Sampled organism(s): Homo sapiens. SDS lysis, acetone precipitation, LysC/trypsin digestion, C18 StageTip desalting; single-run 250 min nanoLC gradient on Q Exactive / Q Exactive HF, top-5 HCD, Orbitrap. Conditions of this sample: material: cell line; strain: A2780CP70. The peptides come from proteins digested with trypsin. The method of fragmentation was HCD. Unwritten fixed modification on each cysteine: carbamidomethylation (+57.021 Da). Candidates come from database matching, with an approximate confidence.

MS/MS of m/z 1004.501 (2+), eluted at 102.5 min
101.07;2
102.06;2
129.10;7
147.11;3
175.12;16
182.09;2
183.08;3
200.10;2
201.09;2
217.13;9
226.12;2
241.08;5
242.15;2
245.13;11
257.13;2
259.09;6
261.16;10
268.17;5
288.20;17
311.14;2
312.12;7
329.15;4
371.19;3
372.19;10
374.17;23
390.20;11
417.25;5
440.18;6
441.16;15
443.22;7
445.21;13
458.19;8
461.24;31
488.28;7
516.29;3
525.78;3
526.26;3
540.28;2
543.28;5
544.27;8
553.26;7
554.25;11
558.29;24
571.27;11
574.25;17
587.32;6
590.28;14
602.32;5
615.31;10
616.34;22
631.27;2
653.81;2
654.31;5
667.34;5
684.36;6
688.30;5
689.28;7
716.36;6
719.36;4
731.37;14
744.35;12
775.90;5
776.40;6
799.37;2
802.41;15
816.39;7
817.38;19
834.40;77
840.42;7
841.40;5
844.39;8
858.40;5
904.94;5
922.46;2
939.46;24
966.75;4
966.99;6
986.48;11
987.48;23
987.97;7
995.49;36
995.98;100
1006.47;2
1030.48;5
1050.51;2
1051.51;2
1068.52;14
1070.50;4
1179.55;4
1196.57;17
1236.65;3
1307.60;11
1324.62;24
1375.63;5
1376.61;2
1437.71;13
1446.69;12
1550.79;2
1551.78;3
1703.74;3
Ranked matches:
- QAEELIQQEHADQAEIR (very likely)
Modifications: none; Calculated monoisotopic mass: 2006.9657 Da; Backbone bonds with an ion: 15 of 16; Residues the ladder does not order: Q1-A2
Annotated peaks: 101.07 [a_1], 102.06 [imm(E)], 175.12 [y_1], 182.09 [b_2-H2O], 183.08 [b_2-NH3], 200.10 [b_2], 201.09 [int. AE], 241.08 [int. EE-H2O], 242.15 [int. IQ], 259.09 [int. EE], 288.20 [y_2], 311.14 [b_3-H2O], 312.12 [b_3-NH3], 329.15 [b_3], 417.25 [y_3], 440.18 [b_4-H2O], 441.16 [b_4-NH3], 458.19 [b_4], 461.24 [y_8-H2O^2+], 488.28 [y_4], 543.28 [a_5], 553.26 [b_5-H2O], 554.25 [b_5-NH3], 571.27 [b_5], 590.28 [y_10-NH3^2+], 616.34 [y_5], 653.81 [y_11-H2O^2+], 654.31 [y_11-NH3^2+], 667.34 [b_6-NH3], 684.36 [b_6], 719.36 [y_12^2+], 731.37 [y_6], 775.90 [y_13^2+], 776.40 [y_13^2+ M+1], 802.41 [y_7], 840.42 [y_14^2+], 904.94 [y_15^2+], 922.46 [b_8-H2O], 939.46 [y_8], 995.49 [prec-H2O^2+], 995.98 [prec-NH3^2+], 1051.51 [b_9-H2O], 1068.52 [y_9], 1179.55 [y_10-NH3], 1196.57 [y_10], 1307.60 [y_11-NH3], 1324.62 [y_11], 1375.63 [b_12-NH3], 1437.71 [y_12], 1550.79 [y_13], 1551.78 [y_13 M+1], 1703.74 [b_15-NH3]